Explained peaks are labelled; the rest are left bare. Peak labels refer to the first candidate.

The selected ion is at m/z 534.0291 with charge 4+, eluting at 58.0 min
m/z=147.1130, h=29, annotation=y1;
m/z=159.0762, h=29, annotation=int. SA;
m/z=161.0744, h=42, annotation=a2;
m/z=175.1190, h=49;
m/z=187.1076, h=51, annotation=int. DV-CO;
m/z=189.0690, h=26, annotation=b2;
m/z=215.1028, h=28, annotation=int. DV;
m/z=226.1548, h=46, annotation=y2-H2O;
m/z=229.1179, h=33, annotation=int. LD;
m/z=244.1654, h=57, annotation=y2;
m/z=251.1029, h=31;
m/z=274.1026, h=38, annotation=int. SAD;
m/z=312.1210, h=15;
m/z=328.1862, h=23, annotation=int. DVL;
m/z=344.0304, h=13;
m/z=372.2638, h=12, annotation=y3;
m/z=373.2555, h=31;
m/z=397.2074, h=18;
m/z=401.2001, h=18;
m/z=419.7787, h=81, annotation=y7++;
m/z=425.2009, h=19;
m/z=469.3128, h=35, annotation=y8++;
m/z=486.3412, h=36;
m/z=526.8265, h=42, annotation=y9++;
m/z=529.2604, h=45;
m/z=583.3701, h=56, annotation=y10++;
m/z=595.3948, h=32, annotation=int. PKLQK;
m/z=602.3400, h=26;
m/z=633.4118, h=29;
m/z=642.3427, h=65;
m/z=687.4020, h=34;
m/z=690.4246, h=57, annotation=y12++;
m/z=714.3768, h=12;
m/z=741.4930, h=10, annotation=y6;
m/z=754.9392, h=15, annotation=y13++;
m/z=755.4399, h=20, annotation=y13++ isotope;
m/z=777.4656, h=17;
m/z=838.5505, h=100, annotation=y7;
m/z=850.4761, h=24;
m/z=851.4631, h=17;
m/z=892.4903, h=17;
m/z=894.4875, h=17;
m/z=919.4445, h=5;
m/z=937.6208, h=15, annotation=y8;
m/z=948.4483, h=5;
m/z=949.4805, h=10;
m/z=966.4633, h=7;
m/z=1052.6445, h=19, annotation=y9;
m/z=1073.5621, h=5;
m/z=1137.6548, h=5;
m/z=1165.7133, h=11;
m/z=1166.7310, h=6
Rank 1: GMSADYEDVLDVPKLQKPK, probability 99%
Mods: none | Molecular formula: C94H153N23O31S | Calculated mass: 2132.0824 Da | Mass error: +2.3 ppm | Explained intensity: 61% | Bonds covered: 11 of 18 | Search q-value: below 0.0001 | From protein: Zinc finger CCHC domain-containing protein 9 (Zcchc9, Q8R1J3) | Residues: 244-262

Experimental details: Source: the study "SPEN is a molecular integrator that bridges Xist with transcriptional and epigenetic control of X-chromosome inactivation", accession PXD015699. Taxon: Mus musculus. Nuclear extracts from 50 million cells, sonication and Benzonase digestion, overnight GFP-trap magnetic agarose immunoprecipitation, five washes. Sample conditions: material: nuclear extract; extract: GFP-trap immunoprecipitate. Protease: trypsin. The peptide ions were fragmented by HCD; the mass spectrometer was Q Exactive HF-X.